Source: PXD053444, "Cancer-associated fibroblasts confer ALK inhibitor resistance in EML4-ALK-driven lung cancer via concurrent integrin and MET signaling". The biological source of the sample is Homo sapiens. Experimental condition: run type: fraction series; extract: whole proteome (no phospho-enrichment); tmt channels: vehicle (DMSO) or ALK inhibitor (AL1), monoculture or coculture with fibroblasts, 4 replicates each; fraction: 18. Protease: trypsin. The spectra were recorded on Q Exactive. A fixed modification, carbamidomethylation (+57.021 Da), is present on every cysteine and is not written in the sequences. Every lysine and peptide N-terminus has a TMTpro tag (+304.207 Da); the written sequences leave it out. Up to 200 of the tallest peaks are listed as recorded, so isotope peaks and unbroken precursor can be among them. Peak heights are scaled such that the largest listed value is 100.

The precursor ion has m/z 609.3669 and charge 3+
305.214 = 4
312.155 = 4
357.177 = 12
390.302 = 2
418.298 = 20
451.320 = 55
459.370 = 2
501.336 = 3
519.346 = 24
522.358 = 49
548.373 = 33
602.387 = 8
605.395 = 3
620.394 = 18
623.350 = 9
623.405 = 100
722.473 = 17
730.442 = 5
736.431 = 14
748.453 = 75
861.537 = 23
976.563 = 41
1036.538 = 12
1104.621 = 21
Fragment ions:
* 451.320 = y1 +K
* 522.358 = y2 +A
* 623.405 = y3 +T
* 722.473 = y4 +V
* 418.298 = b1 +I
* 519.346 = b2 +T
* 620.394 = b3 +T
* 748.453 = b4 +Q
* 861.537 = b5 +L
* 976.563 = b6 +D
* 1104.621 = b7 +Q
* 605.395 = y3-H2O
* 501.336 = b2-H2O
* 602.387 = b3-H2O
* 730.442 = b4-H2O
* 390.302 = a1
* 357.177 = int(QLD)
* 305.214 = tag ion
ID: ITTQLDQVTAK
Estimated probability: 0.99
Competing matches: none close
Molecular formula: C68[13C]14H142N16[15N]4O25 | Monoisotopic mass: 1825.0806 Da | Intensity explained: 87% | From protein: Early endosome antigen 1 (EEA1, Q15075)